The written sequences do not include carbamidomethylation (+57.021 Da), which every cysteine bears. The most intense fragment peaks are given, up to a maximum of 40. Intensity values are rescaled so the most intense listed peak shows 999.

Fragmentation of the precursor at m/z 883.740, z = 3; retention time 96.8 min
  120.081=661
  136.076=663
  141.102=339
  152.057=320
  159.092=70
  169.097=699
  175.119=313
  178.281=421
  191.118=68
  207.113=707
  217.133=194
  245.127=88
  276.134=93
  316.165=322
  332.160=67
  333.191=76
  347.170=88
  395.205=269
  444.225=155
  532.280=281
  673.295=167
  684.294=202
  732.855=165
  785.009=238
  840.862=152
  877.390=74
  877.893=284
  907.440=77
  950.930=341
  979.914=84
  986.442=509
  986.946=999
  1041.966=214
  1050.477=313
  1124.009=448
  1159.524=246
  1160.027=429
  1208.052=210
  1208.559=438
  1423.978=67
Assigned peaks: 120.081 is imm. F | 141.102 is int. PA-CO | 169.097 is int. PA | 175.119 is y1 | 207.113 is a2 | 245.127 is y2-NH3 | 276.134 is int. FQ | 316.165 is int. FPA | 332.160 is b3 | 347.170 is int. AFQ | 444.225 is int. PAFQ | 532.280 is y8++ | 732.855 is y12++ | 877.390 is y14++ | 907.440 is y7 | 950.930 is y15++ | 986.442 is y16++ | 986.946 is y16++ M+1 | 1041.966 is y17-NH3++ | 1050.477 is y17++ | 1124.009 is y18++ | 1159.524 is y19++ | 1160.027 is y19++ M+1 | 1208.052 is y20++ | 1208.559 is y20++ M+1
Potential peptides:
#1 SFPAFQAFCETQGDRLLQCMSR (99%)
Mods: only the fixed ones | Calculated mass: 2648.1934 Da | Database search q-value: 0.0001 | From protein: Exosome complex component 10 (Exosc10, P56960) | Organism: Mus musculus | Residues whose order the peaks leave open: S1-F2, C9-E10, T11-D14, L16-S21

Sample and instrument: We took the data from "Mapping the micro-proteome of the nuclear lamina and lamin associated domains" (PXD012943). Material from Mus musculus was analysed. Peptides were produced with trypsin as the protease. Setup: LTQ Orbitrap, HCD.